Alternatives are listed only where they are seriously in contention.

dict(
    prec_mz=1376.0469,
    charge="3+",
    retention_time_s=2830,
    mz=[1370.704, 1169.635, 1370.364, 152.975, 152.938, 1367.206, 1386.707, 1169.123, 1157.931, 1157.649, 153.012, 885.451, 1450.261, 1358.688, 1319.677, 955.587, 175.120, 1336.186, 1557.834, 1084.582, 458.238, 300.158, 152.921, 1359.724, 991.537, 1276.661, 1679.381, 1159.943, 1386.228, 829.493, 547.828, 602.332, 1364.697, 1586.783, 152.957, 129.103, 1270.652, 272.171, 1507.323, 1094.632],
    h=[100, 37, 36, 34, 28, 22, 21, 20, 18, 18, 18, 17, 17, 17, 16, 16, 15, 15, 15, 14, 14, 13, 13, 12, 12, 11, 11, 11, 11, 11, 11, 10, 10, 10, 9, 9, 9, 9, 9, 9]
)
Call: AVELEDLNETIKTMSDGISVLVNQSSEEHKKVLENAR
Confidence: 60%
Alternatives: other, 40%
Fragment ions: 175.120 y1; 300.158 b3; 547.828 y9^2+; 602.332 y5; 829.493 y7; 1169.123 y21^2+; 1370.364 parent-NH3^3+; 1370.704 parent-NH3^3+ 13C; 1386.228 y25^2+; 1450.261 y26^2+

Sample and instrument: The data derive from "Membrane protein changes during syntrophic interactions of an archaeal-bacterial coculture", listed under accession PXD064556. Species listed for the study: Nitratidesulfovibrio vulgaris str. Hildenborough and Methanococcus maripaludis S2. Experimental condition: material: whole cells; medium: CCMA medium, anaerobic, 37 °C; time: stationary phase. Enzyme: trypsin. Tandem mass spectra were obtained on Orbitrap Exploris 480 by means of HCD fragmentation.